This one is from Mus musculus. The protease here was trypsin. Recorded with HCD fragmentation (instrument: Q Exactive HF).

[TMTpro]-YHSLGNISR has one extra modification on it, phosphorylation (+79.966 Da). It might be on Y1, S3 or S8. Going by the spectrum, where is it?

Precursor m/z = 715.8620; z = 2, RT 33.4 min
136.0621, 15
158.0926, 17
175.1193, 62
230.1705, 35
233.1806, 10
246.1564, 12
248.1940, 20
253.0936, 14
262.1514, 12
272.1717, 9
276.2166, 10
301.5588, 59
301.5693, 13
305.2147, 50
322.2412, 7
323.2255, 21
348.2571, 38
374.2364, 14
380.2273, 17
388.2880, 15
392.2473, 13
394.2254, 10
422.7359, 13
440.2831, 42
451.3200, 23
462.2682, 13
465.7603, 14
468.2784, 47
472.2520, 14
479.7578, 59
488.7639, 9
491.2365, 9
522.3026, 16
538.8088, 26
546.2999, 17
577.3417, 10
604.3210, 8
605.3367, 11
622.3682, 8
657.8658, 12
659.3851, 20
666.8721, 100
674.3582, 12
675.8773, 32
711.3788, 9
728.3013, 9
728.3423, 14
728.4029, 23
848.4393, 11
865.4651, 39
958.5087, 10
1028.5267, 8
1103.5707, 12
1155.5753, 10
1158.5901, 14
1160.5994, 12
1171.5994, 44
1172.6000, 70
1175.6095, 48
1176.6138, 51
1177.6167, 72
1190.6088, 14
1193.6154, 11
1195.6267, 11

S3 bears the modification, and the peptide is [TMTpro]-YHS[Phospho]LGNISR. b1 at 468.2784 and b2 at 605.3367 can be matched with the modification on S3, but not with it on Y1. y2 at 262.1514, y5 at 546.2999 and y6 at 659.3851: consistent with S3, not with S8.

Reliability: 0.99
Identified fragments:
158.0926  y1-NH3
175.1193  y1
262.1514  y2
305.2147  intact tag
394.2254  b4-H3PO4++
422.7359  b5-H3PO4++
440.2831  a1
468.2784  b1
472.2520  y4-NH3
479.7578  b6-H3PO4++
546.2999  y5
577.3417  a2
605.3367  b2
659.3851  y6
666.8721  precursor-H3PO4++
674.3582  b3-H3PO4
728.4029  y7-H3PO4
865.4651  y8-H3PO4
958.5087  b6-H3PO4